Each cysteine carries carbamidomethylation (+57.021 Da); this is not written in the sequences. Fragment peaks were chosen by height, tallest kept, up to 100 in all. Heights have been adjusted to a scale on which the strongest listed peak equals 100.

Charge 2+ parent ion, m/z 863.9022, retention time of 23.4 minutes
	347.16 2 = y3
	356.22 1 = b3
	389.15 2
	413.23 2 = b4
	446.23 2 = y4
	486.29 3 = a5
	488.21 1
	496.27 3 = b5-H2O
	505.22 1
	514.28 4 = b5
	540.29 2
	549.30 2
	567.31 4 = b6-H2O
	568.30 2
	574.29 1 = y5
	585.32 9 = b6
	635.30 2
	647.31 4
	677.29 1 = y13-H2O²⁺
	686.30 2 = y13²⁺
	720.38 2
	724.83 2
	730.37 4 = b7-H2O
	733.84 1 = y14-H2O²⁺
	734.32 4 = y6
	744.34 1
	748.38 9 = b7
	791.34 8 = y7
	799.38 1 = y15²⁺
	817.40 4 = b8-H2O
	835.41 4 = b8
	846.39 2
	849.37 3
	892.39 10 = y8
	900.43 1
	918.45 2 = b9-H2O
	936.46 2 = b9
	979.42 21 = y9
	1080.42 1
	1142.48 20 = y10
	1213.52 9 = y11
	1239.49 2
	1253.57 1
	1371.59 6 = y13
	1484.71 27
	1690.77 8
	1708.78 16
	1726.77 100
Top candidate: EILGTAYSTGCQVDGR (prob. 99%)
Mods: only the fixed ones
Formula: C71H115N21O27S
Theoretical neutral mass: 1725.7992 Da
Precursor error: -5.4 ppm
Matched intensity: 44%
Backbone bonds with an ion: 12 of 15
Residues the ladder does not order: D14-R16

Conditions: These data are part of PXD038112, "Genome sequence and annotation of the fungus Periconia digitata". Species sampled: Periconia digitata. Digestion of the proteins employed trypsin. The mass spectrometer used for acquisition was timsTOF Pro.